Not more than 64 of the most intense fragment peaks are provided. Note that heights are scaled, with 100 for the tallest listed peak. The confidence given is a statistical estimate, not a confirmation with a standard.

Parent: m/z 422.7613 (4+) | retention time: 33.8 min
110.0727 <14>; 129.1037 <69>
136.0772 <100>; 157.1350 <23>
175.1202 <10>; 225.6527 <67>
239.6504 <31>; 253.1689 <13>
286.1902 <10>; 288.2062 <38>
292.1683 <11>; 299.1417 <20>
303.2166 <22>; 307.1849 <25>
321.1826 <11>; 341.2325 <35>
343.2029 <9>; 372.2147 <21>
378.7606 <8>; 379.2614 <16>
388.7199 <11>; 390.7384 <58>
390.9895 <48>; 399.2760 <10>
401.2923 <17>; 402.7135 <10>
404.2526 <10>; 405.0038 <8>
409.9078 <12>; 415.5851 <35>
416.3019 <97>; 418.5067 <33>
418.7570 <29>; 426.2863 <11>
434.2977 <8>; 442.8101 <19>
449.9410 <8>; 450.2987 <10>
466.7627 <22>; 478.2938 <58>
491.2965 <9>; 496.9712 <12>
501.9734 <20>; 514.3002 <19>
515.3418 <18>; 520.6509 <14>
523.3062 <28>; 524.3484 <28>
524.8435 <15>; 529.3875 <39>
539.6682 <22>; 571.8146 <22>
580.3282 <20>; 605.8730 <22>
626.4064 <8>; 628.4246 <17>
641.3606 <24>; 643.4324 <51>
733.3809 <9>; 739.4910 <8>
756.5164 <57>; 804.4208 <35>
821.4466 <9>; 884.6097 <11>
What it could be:
1) ALRHYYKLNIIRK (confidence 99%)
Monoisotopic mass: 1687.0046 Da | Bonds covered: 11 of 12 | Neutral mass: 1687.016 Da | Order not shown by the fragments: R12-K13
What each peak is:
110.0727 → imm(H)
129.1037 → y1-H2O+
136.0772 → imm(Y)
157.1350 → a2+
239.6504 → b4++
286.1902 → y2-NH3+
292.1683 → int. YK
303.2166 → y2+
321.1826 → b5++
341.2325 → b3+
378.7606 → y6++
399.2760 → y3-NH3+
402.7135 → b6++
404.2526 → y9+++
405.0038 → y12++++
416.3019 → y3+
418.5067 → p-NH3++++
418.7570 → p-NH3++++ isotope
434.2977 → y7-NH3++
442.8101 → y7++
449.9410 → y10+++
450.2987 → a4+
466.7627 → b7++
478.2938 → b4+
501.9734 → y11+++
514.3002 → b8-H2O++
523.3062 → b8++
529.3875 → y4+
539.6682 → y12+++
571.8146 → b9-NH3++
580.3282 → b9++
605.8730 → y9++
626.4064 → y5-NH3+
641.3606 → b5+
643.4324 → y5+
739.4910 → y6-NH3+
756.5164 → y6+
804.4208 → b6+
884.6097 → y7+

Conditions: Sample organism: Homo sapiens. Proteolytic enzyme: trypsin. The experiment used HCD for fragmentation.